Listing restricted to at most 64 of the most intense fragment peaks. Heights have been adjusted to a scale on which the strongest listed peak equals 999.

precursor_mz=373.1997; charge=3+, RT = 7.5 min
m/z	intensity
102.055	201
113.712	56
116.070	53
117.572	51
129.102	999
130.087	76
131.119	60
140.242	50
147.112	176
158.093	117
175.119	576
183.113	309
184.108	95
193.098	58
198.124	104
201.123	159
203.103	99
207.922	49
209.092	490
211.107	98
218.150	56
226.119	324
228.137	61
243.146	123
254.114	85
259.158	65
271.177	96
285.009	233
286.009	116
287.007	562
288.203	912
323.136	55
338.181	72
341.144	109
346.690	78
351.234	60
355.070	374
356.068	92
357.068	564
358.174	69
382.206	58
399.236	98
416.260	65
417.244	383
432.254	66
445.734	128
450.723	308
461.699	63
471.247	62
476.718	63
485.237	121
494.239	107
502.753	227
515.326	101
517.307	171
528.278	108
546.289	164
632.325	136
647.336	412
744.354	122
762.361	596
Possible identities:
* LNKDTEEIR - confident
Mods: none | Theoretical neutral mass: 1116.5775 Da | Mass error: -0.2 ppm | Bond coverage: 8 of 8 | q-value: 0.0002 | Stretches of unproven order: none
Fragment ions:
102.055	201	imm E
113.712	56	?
116.070	53	?
117.572	51	?
129.102	999	?
130.087	76	?
131.119	60	?
140.242	50	?
147.112	176	?
158.093	117	y_1-NH3+
175.119	576	y_1+
183.113	309	?
184.108	95	?
193.098	58	?
198.124	104	?
201.123	159	?
203.103	99	?
207.922	49	?
209.092	490	?
211.107	98	b_2-NH3+
218.150	56	?
226.119	324	?
228.137	61	b_2+
243.146	123	?
254.114	85	?
259.158	65	?
271.177	96	y_2-NH3+
285.009	233	?
286.009	116	?
287.007	562	?
288.203	912	y_2+
323.136	55	?
338.181	72	?
341.144	109	?
346.690	78	?
351.234	60	?
355.070	374	?
356.068	92	?
357.068	564	?
358.174	69	internal NKD
382.206	58	?
399.236	98	y_3-H2O+
416.260	65	?
417.244	383	y_3+
432.254	66	?
445.734	128	y_7++
450.723	308	?
461.699	63	?
471.247	62	?
476.718	63	?
485.237	121	?
494.239	107	y_8-NH3++
502.753	227	y_8++
515.326	101	?
517.307	171	?
528.278	108	y_4-H2O+
546.289	164	y_4+
632.325	136	?
647.336	412	y_5+
744.354	122	y_6-H2O+
762.361	596	y_6+

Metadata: Sample from Salmo salar. The sample: material: blood serum. Protease for the digest: trypsin. Acquisition: HCD on Q Exactive.